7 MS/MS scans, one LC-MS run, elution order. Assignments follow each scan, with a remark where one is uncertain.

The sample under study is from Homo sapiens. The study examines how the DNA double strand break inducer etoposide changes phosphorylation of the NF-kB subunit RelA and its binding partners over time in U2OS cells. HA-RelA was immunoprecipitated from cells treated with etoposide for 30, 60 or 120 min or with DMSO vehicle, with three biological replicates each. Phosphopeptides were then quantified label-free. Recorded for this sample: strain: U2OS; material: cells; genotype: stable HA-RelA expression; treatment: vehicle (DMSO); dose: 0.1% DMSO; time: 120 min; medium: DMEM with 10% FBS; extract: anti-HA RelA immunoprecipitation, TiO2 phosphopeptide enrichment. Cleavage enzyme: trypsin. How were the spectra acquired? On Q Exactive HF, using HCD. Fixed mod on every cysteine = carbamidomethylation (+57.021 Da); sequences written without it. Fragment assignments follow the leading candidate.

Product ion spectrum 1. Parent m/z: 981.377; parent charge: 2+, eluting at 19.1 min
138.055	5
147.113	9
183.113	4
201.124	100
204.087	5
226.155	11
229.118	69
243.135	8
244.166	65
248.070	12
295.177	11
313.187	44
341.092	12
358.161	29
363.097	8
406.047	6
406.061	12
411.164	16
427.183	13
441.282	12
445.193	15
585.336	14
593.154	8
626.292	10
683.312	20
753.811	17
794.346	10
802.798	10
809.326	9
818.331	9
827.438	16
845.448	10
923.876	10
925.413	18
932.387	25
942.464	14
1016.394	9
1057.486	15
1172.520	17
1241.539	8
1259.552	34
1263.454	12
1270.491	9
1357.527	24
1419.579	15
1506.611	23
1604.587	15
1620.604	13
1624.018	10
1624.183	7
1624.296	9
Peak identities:
147.113 → y1
244.166 → y2
411.164 → y3
626.292 → y5
683.312 → y6
925.413 → y8
1270.491 → y11
1357.527 → y12
1604.587 → y14
802.798 → y14(2+)
229.118 → b2
358.161 → b3
445.193 → b4
226.155 → y2-H2O
313.187 → y3-H3PO4
441.282 → y4-H3PO4
585.336 → y6-H3PO4
794.346 → y7-NH3
827.438 → y8-H3PO4
942.464 → y9-H3PO4
1057.486 → y10-H3PO4
1172.520 → y11-H3PO4
1259.552 → y12-H3PO4
1419.579 → y13-H3PO4
1506.611 → y14-H3PO4
753.811 → y14-H3PO4(2+)
818.331 → y15-H3PO4(2+)
427.183 → b4-H2O
1620.604 → b15-H3PO4
201.124 → a2
932.387 → p-H3PO4(2+)
243.135 → int LE
248.070 → int SC
363.097 → int CSD
Candidates:
  DLESCSDDDNQGSKS(ph)PK - 0.99

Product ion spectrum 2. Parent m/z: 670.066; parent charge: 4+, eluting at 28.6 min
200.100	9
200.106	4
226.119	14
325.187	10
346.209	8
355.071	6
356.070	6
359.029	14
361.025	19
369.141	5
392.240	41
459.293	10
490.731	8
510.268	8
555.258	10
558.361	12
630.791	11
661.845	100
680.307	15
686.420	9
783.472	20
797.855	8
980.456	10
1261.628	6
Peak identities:
346.209 → y3
459.293 → y4
558.361 → y5
686.420 → y6
783.472 → y7
392.240 → y7(2+)
680.307 → b12(2+)
980.456 → b9-H3PO4
490.731 → b9-H3PO4(2+)
1261.628 → b12-H3PO4
325.187 → int PQV
Candidates:
  TDSQSVRHS(ph)PIAPSS(ph)PSPQVLAQK - 0.20
  TDSQSVRHS(ph)PIAPSSPS(ph)PQVLAQK - 0.10
  TDS(ph)QSVRHSPIAPSS(ph)PSPQVLAQK - 0.10
  TDSQS(ph)VRHSPIAPSS(ph)PSPQVLAQK - 0.10
Too few site-determining ions to place the modification firmly.

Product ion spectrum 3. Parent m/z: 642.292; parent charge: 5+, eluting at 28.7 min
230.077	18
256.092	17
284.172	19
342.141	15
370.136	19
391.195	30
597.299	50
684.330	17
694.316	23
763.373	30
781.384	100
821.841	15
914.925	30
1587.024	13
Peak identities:
284.172 → y2
597.299 → y5
684.330 → y6
781.384 → y7
391.195 → y7(2+)
230.077 → b3
763.373 → y7-H2O
370.136 → b5-H2O
Candidates:
  GGDSAPLS(ph)PGDKEDASHQEALGNLPSPSEHK - 0.40
  GGDS(ph)APLSPGDKEDASHQEALGNLPSPSEHK - 0.10
  GGDSAPLSPGDKEDAS(ph)HQEALGNLPSPSEHK - 0.10
Too few site-determining ions to place the modification firmly.

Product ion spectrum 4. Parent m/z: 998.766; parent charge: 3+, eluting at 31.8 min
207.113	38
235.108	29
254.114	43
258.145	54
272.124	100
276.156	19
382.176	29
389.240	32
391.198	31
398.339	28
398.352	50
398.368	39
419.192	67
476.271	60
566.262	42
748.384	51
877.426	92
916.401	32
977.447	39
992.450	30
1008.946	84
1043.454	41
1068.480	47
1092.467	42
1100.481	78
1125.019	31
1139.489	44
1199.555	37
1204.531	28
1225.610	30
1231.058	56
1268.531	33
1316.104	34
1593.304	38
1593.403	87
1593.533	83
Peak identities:
276.156 → y2
389.240 → y3
476.271 → y4
748.384 → y7
877.426 → y8
992.450 → y9
1139.489 → y10
1268.531 → y11
1008.946 → y17(2+)
258.145 → y2-H2O
1204.531 → y11-CH4SO
1043.454 → y18-H3PO4(2+)
1100.481 → y19-H3PO4(2+)
272.124 → b3-H2O
419.192 → b4-H2O
566.262 → b5-H2O
207.113 → int SF-CO
235.108 → int SF
382.176 → int SFF
Candidates:
  TTSFFLNS(ph)PEKEHQEM(ox)DEGSQSLEK - 0.90

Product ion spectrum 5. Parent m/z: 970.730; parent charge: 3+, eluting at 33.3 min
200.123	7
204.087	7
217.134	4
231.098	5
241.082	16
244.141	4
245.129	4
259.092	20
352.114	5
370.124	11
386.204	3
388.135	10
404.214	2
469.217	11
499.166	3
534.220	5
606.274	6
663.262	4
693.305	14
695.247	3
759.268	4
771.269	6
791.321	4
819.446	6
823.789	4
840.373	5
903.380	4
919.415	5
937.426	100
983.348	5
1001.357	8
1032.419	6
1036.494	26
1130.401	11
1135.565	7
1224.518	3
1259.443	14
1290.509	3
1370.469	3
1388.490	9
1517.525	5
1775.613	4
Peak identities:
404.214 → y3
606.274 → y5
693.305 → y6
840.373 → y7
937.426 → y8
469.217 → y8(2+)
1036.494 → y9
1135.565 → y10
244.141 → b2
771.269 → b7
1001.357 → b9
1130.401 → b10
1259.443 → b11
1388.490 → b12
1517.525 → b13
759.268 → b13(2+)
823.789 → b14(2+)
1775.613 → b15
386.204 → y3-H2O
919.415 → y8-H2O
903.380 → b9-H3PO4
983.348 → b9-H2O
1032.419 → b10-H3PO4
1290.509 → b12-H3PO4
1370.469 → b12-H2O
217.134 → int PF-CO
231.098 → int TE
241.082 → int EE-H2O
245.129 → int PF
259.092 → int EE
370.124 → int EEE-H2O
388.135 → int EEE
534.220 → int PFSSD
663.262 → int PFSSDE
Candidates:
  RSS(ph)TSGDTEEEEEEEVVPFSSDEQK - 0.75
  RS(ph)STSGDTEEEEEEEVVPFSSDEQK - 0.15
  RSSTS(ph)GDTEEEEEEEVVPFSSDEQK - 0.05
Too few site-determining ions to place the modification firmly.

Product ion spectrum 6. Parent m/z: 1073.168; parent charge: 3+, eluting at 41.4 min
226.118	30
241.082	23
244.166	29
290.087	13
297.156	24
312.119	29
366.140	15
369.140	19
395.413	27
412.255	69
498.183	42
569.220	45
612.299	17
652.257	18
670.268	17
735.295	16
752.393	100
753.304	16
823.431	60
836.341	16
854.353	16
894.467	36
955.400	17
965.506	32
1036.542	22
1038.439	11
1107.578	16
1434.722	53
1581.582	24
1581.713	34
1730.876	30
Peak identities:
244.166 → y2
412.255 → y4
752.393 → y7
823.431 → y8
894.467 → y9
965.506 → y10
1036.542 → y11
1107.578 → y12
1434.722 → y15
1730.876 → y18
241.082 → b2-H3PO4
312.119 → b3-H3PO4
369.140 → b4-H3PO4
498.183 → b5-H3PO4
569.220 → b6-H3PO4
670.268 → b7-H3PO4
226.118 → int PQ
297.156 → int PQA
Candidates:
  (ac)-S(ph)EAGEATTTTTTTLPQAPTEAAAAAPQDPAPK - 0.99

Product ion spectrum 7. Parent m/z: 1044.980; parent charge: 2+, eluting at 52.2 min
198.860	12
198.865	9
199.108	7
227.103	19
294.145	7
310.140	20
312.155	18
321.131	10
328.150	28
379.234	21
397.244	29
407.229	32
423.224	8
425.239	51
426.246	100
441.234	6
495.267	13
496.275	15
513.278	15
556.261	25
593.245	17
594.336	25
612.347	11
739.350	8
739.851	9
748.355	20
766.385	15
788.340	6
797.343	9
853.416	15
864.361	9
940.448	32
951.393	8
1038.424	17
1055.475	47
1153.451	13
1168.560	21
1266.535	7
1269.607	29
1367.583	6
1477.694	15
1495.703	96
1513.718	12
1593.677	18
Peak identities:
426.246 → y4
593.245 → y5
864.361 → y8
951.393 → y9
1038.424 → y10
1153.451 → y11
1266.535 → y12
1367.583 → y13
1593.677 → y15
797.343 → y15(2+)
312.155 → b3
425.239 → b4
496.275 → b5
495.267 → y5-H3PO4
594.336 → y6-H3PO4
766.385 → y8-H3PO4
853.416 → y9-H3PO4
940.448 → y10-H3PO4
1055.475 → y11-H3PO4
1168.560 → y12-H3PO4
1269.607 → y13-H3PO4
1495.703 → y15-H3PO4
748.355 → y15-H3PO4(2+)
788.340 → y15-H2O(2+)
294.145 → b3-H2O
407.229 → b4-H2O
397.244 → a4
199.108 → int PE-CO
227.103 → int PE
310.140 → int PET-H2O
328.150 → int PET
441.234 → int PETL
556.261 → int PETLD
Candidates:
  (pyro)-QISLAPETLDSSGDVS(ph)PGPR - 0.99